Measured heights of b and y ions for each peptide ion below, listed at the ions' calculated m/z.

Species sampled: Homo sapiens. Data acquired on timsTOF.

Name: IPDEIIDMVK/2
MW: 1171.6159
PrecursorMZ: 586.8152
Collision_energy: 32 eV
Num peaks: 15
246.181 16 y2
326.171 24 b3
377.222 13 y3
455.214 58 b4
492.249 23 y4
568.298 68 b5
605.333 100 y5
681.382 13 b6
718.417 29 y6
796.409 12 b7
847.459 60 y7
927.449 6 b8
962.486 87 y8
1026.518 7 b9
1059.539 87 y9

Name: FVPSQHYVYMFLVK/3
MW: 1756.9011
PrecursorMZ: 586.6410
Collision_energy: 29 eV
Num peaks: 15
247.144 11 b2
359.265 12 y3
430.208 15 b7(2+)
506.334 12 y4
600.318 14 y9(2+)
626.795 15 b10(2+)
637.374 14 y5
707.863 34 y11(2+)
756.389 100 y12(2+)
756.871 14 b12(2+)
800.438 7 y6
805.924 12 y13(2+)
899.506 9 y7
1062.569 7 y8
1199.628 8 y9

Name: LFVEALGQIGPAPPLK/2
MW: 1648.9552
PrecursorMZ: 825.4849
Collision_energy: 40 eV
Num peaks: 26
260.197 25 y2
261.160 27 b2
357.250 15 y3
360.228 23 b3
454.302 100 y4
489.271 20 b4
525.340 19 y5
560.308 31 b5
622.392 16 y6
673.392 16 b6
679.414 54 y7
730.413 17 b7
792.498 16 y8
858.472 13 b8
920.556 37 y9
971.556 14 b9
977.578 81 y10
1028.578 11 b10
1090.662 11 y11
1125.630 16 b11
1161.699 19 y12
1196.667 21 b12
1290.742 16 y13
1293.720 16 b13
1389.810 11 y14
1390.773 22 b14

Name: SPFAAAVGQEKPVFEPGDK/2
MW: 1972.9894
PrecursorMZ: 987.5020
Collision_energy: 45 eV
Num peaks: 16
332.160 54 b3
403.198 69 b4
416.214 60 y4
474.235 76 b5
545.257 84 y5
545.272 100 b6
644.340 27 b7
692.325 74 y6
829.420 62 b9
888.446 29 y8
958.463 24 b10
1016.541 43 y9
1145.584 24 y10
1429.732 39 y13
1500.769 54 y14
1571.806 30 y15

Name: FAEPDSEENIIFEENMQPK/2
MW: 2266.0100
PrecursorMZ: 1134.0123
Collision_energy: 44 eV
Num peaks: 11
503.265 49 y4
560.235 71 b5
617.308 100 y5
776.310 43 b7
1019.395 85 b9
1022.461 44 y8
1132.479 50 b10
1135.545 71 y9
1245.563 63 b11
1392.632 50 b12
1650.717 57 b14

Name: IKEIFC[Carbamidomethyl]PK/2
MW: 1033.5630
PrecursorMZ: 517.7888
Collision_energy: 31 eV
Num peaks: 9
244.166 21 y2
371.229 41 b3
404.196 24 y3
551.265 81 y4
631.381 18 b5
664.349 52 y5
791.412 27 b6
793.391 100 y6
921.486 25 y7

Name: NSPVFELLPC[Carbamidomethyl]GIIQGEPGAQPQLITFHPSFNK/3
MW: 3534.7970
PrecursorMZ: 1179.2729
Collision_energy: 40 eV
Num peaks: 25
299.135 57 b3
398.203 21 b4
545.272 43 b5
592.309 48 y5
674.314 17 b6
714.885 74 y12(2+)
729.368 41 y6
778.915 37 y13(2+)
787.398 36 b7
842.944 69 y15(2+)
876.436 33 y7
891.470 48 y16(2+)
900.483 49 b8
977.484 22 y8
984.502 30 y18(2+)
1048.532 67 y19(2+)
1090.568 13 y9
1105.074 43 y20(2+)
1157.566 28 b10
1318.668 100 y24(2+)
1331.711 31 y11
1375.210 67 y25(2+)
1431.752 23 y26(2+)
1496.273 48 y27(2+)
1568.814 15 b14

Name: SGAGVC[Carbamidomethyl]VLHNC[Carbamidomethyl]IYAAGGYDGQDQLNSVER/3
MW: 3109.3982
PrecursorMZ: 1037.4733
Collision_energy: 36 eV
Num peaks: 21
372.188 76 b5
490.262 44 y4
573.281 51 y10(2+)
578.255 74 b11(2+)
604.305 42 y5
717.389 25 y6
740.837 100 y13(2+)
769.348 61 y14(2+)
787.366 78 b15(2+)
840.385 89 y16(2+)
844.388 54 b17(2+)
921.916 47 y17(2+)
925.919 79 b18(2+)
960.474 56 y8
1075.973 50 b21(2+)
1133.486 31 b22(2+)
1197.516 38 b23(2+)
1254.057 66 b24(2+)
1260.582 46 y11
1311.079 73 b25(2+)
1480.666 31 y13

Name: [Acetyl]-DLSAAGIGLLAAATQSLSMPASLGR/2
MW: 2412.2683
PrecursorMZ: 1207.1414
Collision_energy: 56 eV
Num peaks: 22
429.198 28 b4
500.235 73 b5
557.257 57 b6
600.346 41 y6
670.341 100 b7
727.362 65 b8
731.387 30 y7
818.419 27 y8
840.446 42 b9
931.503 32 y9
953.530 56 b10
1018.535 84 y10
1024.567 35 b11
1095.604 34 b12
1146.594 49 y11
1247.641 47 y12
1267.689 39 b14
1318.678 18 y13
1389.715 22 y14
1395.748 27 b15
1460.753 49 y15
1482.780 27 b16